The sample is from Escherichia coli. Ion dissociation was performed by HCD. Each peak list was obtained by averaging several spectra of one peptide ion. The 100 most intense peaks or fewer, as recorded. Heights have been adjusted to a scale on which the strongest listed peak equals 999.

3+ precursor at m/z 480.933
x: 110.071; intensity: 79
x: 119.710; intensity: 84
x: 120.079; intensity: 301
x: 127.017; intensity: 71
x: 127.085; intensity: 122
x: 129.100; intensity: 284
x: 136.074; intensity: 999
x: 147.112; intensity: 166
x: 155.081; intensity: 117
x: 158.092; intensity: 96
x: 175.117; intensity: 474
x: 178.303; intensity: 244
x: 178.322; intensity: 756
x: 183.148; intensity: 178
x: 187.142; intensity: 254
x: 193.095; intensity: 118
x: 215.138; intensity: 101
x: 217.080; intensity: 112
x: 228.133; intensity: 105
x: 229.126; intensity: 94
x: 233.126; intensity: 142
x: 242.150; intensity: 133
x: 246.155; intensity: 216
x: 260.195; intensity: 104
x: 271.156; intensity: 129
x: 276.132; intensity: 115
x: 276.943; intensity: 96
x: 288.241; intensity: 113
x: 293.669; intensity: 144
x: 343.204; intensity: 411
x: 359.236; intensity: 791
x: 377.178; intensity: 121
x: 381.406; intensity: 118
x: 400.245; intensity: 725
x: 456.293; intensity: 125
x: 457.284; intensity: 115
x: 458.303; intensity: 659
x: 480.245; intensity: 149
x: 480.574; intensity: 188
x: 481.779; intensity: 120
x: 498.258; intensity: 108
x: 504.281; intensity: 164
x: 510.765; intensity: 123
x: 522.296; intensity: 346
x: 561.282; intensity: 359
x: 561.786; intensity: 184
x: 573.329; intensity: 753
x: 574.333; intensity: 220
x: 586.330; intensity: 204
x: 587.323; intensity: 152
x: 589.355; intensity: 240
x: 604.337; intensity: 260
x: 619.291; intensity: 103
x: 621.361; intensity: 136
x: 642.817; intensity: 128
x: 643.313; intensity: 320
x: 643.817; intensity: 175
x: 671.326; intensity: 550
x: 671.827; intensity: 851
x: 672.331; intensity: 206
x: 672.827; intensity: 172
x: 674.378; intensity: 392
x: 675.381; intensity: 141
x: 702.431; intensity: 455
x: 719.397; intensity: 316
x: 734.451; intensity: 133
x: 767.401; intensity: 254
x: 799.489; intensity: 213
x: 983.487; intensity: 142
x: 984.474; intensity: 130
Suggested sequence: KVQFTYTDVLAR
Estimated probability: 99%
Also possible: none in contention
PTMs: none
Elemental formula: C66H105N17O19
Protein: Multifunctional conjugation protein TraI (traI, P14565)
Order not fixed by the main ion series: K1-T5
Explained peaks: 175.117 = y1+; 246.155 = y2+; 359.236 = y3+; 458.303 = y4+; 573.329 = y5+; 674.378 = y6+; 604.337 = b5+; 767.401 = b6+; 158.092 = y1-NH3+; 229.126 = y2-NH3+; 586.330 = b5-H2O+; 293.669 = b5-H2O++; 377.178 = int(QFT); 120.079 = Imm-F; 136.074 = Imm-Y; 574.333 = y5+ 13C; 587.323 = b5-H2O+ 13C; 675.381 = y6+ 13C